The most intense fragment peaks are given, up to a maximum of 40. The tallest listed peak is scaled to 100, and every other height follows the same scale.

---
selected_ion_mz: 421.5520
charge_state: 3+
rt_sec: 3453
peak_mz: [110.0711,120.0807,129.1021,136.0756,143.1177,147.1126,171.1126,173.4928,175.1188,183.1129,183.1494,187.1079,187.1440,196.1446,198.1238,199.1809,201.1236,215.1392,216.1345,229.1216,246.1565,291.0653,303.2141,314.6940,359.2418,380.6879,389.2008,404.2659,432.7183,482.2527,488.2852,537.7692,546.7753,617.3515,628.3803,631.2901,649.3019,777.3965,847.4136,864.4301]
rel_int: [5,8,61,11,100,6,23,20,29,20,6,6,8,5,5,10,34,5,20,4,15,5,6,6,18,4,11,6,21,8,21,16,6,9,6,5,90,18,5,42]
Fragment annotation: 143.12 is a(2) | 171.11 is b(2) | 175.12 is y(1) | 187.11 is int(VS) | 198.12 is int(SK-H2O) | 201.12 is int(EV-CO) | 216.13 is int(SK) | 229.12 is int(EV) | 246.16 is y(2) | 291.07 is int(C[+58.0055]E) | 359.24 is y(3) | 380.69 is y(6)-NH3²⁺ | 389.20 is y(6)²⁺ | 432.72 is y(7)²⁺ | 482.25 is y(8)²⁺ | 488.29 is y(4) | 537.77 is y(9)-H2O²⁺ | 546.78 is y(9)²⁺ | 631.29 is y(5)-H2O | 649.30 is y(5) | 777.40 is y(6) | 864.43 is y(7)
Candidate: GLEVSKC[+58.0055]EIAR, 0.99
Modifications: carboxymethylation on C7
Theoretical neutral mass: 1261.6336 Da
Intensity explained: 71%
Cleavages seen: 9 of 10
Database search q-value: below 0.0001
Organism: Homo sapiens
Order not shown by the fragments: G1-L2

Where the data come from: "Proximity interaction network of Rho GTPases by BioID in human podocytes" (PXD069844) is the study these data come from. Source organism: Homo sapiens. Experimental condition: material: immortalized podocytes, streptavidin pulldown; treatment: BioID bait Cdc42; genotype: wild type. Enzyme used for proteolysis: trypsin. The instrument used was Orbitrap Fusion.